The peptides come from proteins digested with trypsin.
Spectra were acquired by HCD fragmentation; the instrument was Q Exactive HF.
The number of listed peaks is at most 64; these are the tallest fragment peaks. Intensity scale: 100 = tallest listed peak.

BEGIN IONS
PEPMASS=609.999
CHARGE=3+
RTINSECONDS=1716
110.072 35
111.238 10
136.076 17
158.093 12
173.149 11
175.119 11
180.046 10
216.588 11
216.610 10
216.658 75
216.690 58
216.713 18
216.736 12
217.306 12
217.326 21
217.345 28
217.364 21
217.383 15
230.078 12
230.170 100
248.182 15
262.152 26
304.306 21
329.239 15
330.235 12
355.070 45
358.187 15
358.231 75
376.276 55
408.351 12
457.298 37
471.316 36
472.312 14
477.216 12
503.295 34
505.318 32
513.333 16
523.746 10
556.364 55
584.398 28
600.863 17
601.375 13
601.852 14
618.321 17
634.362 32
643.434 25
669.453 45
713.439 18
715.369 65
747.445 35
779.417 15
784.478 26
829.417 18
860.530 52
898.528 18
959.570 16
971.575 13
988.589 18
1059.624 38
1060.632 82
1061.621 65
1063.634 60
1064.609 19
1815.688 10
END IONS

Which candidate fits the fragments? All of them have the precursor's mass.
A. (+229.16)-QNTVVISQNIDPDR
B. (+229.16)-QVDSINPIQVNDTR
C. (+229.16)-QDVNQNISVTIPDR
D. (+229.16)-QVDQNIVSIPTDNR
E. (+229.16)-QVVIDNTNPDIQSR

(+229.16)-QVVIDNTNPDIQSR, option E.

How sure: 99%
Fragment annotation: 158.093 -> y1-NH3; 175.119 -> y1; 230.170 -> whole tag; 262.152 -> y2; 330.235 -> a1; 358.187 -> y6^2; 358.231 -> b1; 457.298 -> b2; 503.295 -> y4; 556.364 -> b3; 618.321 -> y5; 669.453 -> b4; 715.369 -> y6; 784.478 -> b5; 829.417 -> y7; 898.528 -> b6